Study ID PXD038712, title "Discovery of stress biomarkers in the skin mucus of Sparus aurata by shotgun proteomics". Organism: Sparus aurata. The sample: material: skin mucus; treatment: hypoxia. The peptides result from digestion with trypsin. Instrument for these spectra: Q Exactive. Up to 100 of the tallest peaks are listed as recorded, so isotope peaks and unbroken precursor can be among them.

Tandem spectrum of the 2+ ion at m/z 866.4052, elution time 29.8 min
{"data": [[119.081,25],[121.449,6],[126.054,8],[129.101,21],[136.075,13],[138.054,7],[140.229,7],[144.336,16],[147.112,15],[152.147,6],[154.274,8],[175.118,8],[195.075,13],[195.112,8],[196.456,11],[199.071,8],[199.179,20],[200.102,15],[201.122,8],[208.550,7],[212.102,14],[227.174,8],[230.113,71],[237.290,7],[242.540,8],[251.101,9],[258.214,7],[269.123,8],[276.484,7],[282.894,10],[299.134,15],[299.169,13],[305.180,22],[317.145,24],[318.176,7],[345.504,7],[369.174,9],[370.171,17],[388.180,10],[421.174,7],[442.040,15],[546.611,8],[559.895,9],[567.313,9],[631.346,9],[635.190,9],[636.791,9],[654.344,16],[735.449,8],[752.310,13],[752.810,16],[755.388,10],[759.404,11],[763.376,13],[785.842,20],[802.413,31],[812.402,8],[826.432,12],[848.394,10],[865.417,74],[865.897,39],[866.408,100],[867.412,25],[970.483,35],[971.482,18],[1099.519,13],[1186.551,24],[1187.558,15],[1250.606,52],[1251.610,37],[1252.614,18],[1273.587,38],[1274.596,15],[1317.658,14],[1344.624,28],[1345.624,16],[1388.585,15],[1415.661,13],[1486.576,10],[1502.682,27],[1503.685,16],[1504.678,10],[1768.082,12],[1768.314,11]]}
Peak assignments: 129.101 [y1-H2O], 136.075 [imm(Y)], 147.112 [y1], 212.102 [b2-H2O], 230.113 [b2], 251.101 [internal SY], 299.134 [b3-H2O], 305.180 [y3], 317.145 [b3], 370.171 [b4-H2O], 388.180 [b4], 567.313 [y5], 654.344 [y6], 755.388 [y7], 826.432 [y8], 866.408 [p++], 970.483 [y10], 971.482 [y10 M+1], 1099.519 [y11], 1186.551 [y12], 1187.558 [y12 M+1], 1273.587 [y13], 1274.596 [y13 M+1], 1344.624 [y14], 1345.624 [y14 M+1], 1415.661 [y15], 1502.682 [y16], 1503.685 [y16 M+1], 1504.678 [y16 M+2]
Peptide call: TQSAASSEGSATSYVASK (99%)
PTMs: none
Elemental formula: C70H114N20O31
Calculated monoisotopic mass: 1730.7959 Da
Share of listed intensity explained: 45%
Cleavages seen: 13 of 17
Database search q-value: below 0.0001
Residues whose order the peaks leave open: T1-Q2, G9-S10, Y14-V15, A16-S17